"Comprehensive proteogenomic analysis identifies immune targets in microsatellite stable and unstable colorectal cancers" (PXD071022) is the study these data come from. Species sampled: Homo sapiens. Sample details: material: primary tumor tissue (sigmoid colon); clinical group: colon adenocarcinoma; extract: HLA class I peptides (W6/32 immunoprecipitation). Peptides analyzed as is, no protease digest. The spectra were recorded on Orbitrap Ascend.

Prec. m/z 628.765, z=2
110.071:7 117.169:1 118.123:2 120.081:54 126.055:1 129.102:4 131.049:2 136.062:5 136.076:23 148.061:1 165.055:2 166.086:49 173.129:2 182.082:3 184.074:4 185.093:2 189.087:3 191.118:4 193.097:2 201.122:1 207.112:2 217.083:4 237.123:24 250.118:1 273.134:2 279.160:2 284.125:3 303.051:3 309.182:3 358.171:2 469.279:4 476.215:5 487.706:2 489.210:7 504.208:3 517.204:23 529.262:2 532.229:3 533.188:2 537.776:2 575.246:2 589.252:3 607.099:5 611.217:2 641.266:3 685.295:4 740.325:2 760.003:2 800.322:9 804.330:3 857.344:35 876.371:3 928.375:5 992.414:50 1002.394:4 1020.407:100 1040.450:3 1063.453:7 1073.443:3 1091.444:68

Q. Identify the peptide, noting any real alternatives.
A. SEYHPADGYAF, 99%

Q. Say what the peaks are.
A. 166.086 = y_1, 237.123 = y_2, 740.325 = y_7, 1040.450 = y_9, 217.083 = b_2, 517.204 = b_4, 685.295 = b_6, 800.322 = b_7, 857.344 = b_8, 1020.407 = b_9, 1091.444 = b_10, 1002.394 = b_9-H2O, 1073.443 = b_10-H2O, 189.087 = a_2, 489.210 = a_4, 992.414 = a_9, 1063.453 = a_10, 284.125 = PAD internal, 504.208 = PADGY internal, 575.246 = PADGYA internal, 110.071 = imm H, 120.081 = imm F, 136.076 = imm Y

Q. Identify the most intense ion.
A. The peak at m/z 1020.407 belongs to b_9, i.e. the first 9 residues (SEYHPADGY), charge 1+.